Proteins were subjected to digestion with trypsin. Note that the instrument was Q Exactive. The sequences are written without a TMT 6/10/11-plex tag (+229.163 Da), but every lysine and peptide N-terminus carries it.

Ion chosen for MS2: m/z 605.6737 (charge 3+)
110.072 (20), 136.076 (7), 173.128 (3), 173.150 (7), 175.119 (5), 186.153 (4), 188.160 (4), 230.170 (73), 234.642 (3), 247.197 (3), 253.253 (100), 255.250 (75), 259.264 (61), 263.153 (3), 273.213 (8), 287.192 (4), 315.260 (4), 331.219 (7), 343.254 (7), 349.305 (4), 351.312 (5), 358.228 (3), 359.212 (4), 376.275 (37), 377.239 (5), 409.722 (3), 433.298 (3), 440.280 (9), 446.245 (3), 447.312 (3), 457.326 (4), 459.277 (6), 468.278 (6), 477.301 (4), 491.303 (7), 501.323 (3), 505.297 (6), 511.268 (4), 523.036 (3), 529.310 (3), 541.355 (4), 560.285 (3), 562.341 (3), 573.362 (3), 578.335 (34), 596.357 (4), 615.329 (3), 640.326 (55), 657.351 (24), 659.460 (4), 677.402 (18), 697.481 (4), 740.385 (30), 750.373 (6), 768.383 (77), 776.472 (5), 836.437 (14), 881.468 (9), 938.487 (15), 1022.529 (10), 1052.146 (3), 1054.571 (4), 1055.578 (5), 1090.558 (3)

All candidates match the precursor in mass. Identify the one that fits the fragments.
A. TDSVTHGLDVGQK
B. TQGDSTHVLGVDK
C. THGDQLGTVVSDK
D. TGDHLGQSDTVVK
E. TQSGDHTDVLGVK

Answer C: THGDQLGTVVSDK. Match counts for b and y ions: 3 for A, 4 for B, 13 for C, 4 for D and 3 for E.

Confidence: 99%
Annotation:
| m/z | ion |
|---|---|
| 110.072 | Imm-H |
| 230.170 | intact tag |
| 234.642 | b2++ |
| 263.153 | b3++ |
| 331.219 | b1+ |
| 376.275 | y1+ |
| 440.280 | a2+ |
| 468.278 | b2+ |
| 491.303 | y2+ |
| 511.268 | b8-H2O++ |
| 578.335 | y3+ |
| 640.326 | b4+ |
| 677.402 | y4+ |
| 740.385 | a5+ |
| 750.373 | b5-H2O+ |
| 768.383 | b5+ |
| 776.472 | y5+ |
| 881.468 | b6+ |
| 938.487 | b7+ |